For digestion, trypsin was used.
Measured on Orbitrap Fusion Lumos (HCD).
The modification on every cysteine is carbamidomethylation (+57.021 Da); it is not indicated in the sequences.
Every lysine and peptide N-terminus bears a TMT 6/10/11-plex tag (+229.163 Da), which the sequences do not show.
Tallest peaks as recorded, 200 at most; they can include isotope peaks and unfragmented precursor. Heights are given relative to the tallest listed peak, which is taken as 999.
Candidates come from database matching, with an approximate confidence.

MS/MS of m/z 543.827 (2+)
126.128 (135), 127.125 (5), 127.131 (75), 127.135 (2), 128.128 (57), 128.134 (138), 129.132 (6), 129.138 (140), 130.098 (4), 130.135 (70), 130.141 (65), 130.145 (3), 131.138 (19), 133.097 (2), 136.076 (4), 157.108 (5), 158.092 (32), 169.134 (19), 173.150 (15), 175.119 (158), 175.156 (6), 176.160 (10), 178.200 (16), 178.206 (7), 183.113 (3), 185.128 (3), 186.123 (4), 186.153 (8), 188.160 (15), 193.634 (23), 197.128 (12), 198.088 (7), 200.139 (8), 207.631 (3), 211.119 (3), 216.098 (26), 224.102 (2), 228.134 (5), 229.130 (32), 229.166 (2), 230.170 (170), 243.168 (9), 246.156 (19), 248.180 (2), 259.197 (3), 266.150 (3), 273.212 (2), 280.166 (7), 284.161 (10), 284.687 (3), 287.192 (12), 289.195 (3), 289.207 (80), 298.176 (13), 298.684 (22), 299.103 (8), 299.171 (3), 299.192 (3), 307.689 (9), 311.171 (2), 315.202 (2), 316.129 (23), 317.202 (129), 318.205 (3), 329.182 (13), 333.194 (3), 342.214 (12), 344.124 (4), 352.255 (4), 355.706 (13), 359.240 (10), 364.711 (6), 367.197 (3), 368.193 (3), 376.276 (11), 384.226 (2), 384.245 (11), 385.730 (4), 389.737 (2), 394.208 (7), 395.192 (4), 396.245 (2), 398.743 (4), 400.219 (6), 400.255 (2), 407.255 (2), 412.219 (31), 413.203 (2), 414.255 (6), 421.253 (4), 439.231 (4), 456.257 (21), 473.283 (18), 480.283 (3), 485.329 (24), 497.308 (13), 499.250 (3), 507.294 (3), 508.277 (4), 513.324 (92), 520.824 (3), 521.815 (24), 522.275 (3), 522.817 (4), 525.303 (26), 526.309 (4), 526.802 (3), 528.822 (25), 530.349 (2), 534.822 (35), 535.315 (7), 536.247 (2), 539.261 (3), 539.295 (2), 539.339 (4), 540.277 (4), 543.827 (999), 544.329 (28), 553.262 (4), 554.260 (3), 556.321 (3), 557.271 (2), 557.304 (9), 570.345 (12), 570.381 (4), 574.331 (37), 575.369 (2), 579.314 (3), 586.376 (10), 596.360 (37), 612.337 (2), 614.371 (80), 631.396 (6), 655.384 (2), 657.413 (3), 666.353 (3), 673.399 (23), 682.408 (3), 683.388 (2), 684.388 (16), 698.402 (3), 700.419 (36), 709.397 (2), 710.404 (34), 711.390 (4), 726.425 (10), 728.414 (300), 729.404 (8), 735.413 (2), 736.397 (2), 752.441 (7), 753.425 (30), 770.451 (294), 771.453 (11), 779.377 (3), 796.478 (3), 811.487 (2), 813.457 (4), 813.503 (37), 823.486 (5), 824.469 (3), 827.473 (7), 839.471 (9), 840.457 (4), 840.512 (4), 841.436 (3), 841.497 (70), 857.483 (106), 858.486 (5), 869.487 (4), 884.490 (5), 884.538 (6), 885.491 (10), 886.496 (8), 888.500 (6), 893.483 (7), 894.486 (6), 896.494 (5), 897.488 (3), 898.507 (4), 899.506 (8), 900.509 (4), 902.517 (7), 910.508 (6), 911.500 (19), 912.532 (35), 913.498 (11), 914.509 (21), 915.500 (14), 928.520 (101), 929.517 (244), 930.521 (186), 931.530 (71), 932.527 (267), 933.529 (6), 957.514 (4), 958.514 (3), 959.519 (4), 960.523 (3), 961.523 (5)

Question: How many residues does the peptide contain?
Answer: The peptide has 8 residues.

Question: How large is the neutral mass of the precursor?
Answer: Evaluating 2 × (m/z − 1.00728) gives 1085.639 Da.

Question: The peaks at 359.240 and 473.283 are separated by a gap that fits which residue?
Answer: The gap amounts to 114.043; the matching residue is asparagine (N) at residue mass 114.043.

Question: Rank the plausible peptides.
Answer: SPVTNIAR (high, 99%)

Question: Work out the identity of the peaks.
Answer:
126.13: tag reporter
127.13: tag reporter
127.13: tag reporter
127.14: tag reporter
128.13: tag reporter
128.13: tag reporter
129.13: tag reporter
129.14: tag reporter
130.14: tag reporter
130.14: tag reporter
130.15: tag reporter
131.14: tag reporter
157.11: y1-H2O
158.09: y1-NH3
169.13: int(PV-CO)
175.12: y1
185.13: int(IA)
197.13: int(PV)
198.09: int(TN-H2O)
200.14: int(NI-CO)
216.10: int(TN)
228.13: int(NI)
229.13: y2-NH3
230.17: whole tag
246.16: y2
280.17: int(PVT-H2O)
289.21: a1
298.18: int(PVT)
299.17: int(NIA)
311.17: int(TNI-H2O)
317.20: b1
318.21: b1 isotope
329.18: int(TNI)
342.21: y3-NH3
359.24: y3
385.73: y7^2+
396.25: b2-H2O
400.22: int(TNIA)
412.22: int(PVTN)
414.26: b2
456.26: y4-NH3
473.28: y4
485.33: a3
513.32: b3
525.30: int(PVTNI)
526.31: int(PVTNI) isotope
534.82: p-H2O^2+
535.32: p-NH3^2+
543.83: p^2+
544.33: p^2+ isotope
556.32: y5-H2O
557.30: y5-NH3
574.33: y5
586.38: a4
596.36: b4-H2O
614.37: b4
655.38: y6-H2O
673.40: y6
700.42: a5
710.40: b5-H2O
711.39: b5-NH3
728.41: b5
752.44: y7-H2O
753.43: y7-NH3
770.45: y7
771.45: y7 isotope
813.50: a6
823.49: b6-H2O
824.47: b6-NH3
841.50: b6
884.54: a7
912.53: b7

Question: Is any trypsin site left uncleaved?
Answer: No missed cleavages.

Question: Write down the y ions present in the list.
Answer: y1, y2, y3, y4, y5, y6 and y7.